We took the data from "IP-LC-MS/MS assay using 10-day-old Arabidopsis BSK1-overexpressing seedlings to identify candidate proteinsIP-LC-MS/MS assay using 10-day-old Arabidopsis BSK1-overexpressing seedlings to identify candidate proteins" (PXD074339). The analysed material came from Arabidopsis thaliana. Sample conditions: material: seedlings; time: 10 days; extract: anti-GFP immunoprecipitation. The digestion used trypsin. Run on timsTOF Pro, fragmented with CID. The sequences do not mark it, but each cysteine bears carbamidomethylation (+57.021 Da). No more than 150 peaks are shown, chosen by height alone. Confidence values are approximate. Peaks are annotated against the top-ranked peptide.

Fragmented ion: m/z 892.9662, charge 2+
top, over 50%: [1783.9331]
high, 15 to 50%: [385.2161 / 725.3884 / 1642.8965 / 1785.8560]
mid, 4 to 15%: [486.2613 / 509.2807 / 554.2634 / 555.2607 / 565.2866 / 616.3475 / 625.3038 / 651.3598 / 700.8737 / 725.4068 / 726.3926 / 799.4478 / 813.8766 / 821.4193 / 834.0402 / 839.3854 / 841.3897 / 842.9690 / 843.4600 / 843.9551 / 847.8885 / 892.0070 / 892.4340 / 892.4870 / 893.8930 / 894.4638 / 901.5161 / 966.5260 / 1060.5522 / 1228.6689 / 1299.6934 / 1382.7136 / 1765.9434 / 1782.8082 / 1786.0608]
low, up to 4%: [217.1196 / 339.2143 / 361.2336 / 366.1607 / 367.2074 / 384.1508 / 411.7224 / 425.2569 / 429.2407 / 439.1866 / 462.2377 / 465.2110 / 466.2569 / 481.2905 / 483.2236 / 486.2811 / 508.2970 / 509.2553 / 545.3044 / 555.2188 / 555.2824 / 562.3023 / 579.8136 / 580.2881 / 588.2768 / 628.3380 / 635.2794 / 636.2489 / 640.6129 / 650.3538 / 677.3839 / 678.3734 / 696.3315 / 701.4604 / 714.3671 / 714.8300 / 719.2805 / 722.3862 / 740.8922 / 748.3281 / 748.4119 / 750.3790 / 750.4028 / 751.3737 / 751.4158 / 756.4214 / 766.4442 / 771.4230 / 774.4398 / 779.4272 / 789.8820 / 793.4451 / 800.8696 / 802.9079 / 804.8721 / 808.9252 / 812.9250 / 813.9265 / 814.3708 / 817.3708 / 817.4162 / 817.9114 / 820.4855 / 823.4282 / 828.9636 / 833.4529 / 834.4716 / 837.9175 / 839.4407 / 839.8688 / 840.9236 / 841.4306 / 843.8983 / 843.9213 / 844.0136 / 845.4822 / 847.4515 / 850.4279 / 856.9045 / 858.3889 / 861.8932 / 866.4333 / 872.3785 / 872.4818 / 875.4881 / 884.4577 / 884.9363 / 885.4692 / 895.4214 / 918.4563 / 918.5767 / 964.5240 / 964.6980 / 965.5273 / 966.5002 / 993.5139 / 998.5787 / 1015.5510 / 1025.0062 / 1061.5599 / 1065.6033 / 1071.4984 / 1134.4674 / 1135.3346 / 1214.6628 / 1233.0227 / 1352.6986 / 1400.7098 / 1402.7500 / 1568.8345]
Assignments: y2 at 217.1196, y4 at 385.2161, y5 at 486.2613, y7 at 628.3380, y8 at 725.3884, y11 at 964.5240, b5 at 384.1508, b6 at 483.2236, b7 at 554.2634, b9 at 750.3790, b10 at 821.4193, b13 at 1060.5522, b15 at 1228.6689, b16 at 1299.6934, b17 at 1400.7098, b19 at 1568.8345, y4-H2O at 367.2074, y10-H2O at 875.4881, b6-H2O at 465.2110, b17-H2O at 1382.7136, a9 at 722.3862, p-NH3^2+ at 884.4577, y8 isotope at 726.3926, y11 isotope at 965.5273, b13 isotope at 1061.5599
Assignment: GPGGDVAPVAAPAPAATPAPT
Estimated confidence: probable, 90%
Modified residues: none | Chemical formula: C79H125N21O26 | Calculated monoisotopic mass: 1783.9105 Da | Precursor mass error: +4.1 ppm | Intensity explained: 23% | Bond coverage: 11 of 20 | Peptide ends: one end was not made by the enzyme | Residues whose order the peaks leave open: G1-D5, P8-V9, A11-A13, P18-A19, P20-T21